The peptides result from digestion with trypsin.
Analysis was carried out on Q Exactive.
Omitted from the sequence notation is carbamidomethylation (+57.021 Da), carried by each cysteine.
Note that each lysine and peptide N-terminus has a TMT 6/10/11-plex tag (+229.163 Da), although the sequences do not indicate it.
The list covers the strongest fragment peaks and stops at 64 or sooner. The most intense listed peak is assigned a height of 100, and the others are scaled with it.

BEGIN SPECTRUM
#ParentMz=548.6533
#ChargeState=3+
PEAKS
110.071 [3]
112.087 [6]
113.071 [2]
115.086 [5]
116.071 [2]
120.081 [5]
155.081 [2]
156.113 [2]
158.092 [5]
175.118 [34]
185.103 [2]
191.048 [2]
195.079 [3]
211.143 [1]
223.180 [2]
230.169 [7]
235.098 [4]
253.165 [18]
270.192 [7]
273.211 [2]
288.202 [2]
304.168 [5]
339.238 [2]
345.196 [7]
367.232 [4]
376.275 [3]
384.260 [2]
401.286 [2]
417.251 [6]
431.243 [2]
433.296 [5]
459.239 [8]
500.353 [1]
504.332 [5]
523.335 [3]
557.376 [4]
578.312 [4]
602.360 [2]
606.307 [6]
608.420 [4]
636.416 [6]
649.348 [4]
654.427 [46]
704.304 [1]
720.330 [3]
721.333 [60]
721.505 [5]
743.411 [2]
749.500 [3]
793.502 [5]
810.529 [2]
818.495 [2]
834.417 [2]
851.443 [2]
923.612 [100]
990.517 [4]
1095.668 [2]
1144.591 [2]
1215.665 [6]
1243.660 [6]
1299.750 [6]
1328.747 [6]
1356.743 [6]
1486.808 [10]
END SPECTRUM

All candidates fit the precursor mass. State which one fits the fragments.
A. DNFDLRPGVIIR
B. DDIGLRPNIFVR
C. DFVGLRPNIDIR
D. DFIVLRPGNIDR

A, peptide DNFDLRPGVIIR.

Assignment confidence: very high
Marked peaks: 175.118 (y1) | 288.202 (y2) | 401.286 (y3) | 500.353 (y4) | 557.376 (y5) | 654.427 (y6) | 810.529 (y7) | 923.612 (y8) | 1299.750 (y11) | 345.196 (b1) | 459.239 (b2) | 606.307 (b3) | 721.333 (b4) | 834.417 (b5) | 990.517 (b6) | 1144.591 (b8) | 1243.660 (b9) | 1356.743 (b10) | 158.092 (y1-NH3) | 270.192 (y2-H2O) | 384.260 (y3-NH3) | 793.502 (y7-NH3) | 704.304 (b4-NH3) | 431.243 (a2) | 578.312 (a3) | 1215.665 (a9) | 1328.747 (a10) | 155.081 (internal PG) | 367.232 (internal PGVI) | 112.087 (Imm-R-NH3) | 120.081 (Imm-F) | 230.169 (cleaved tag)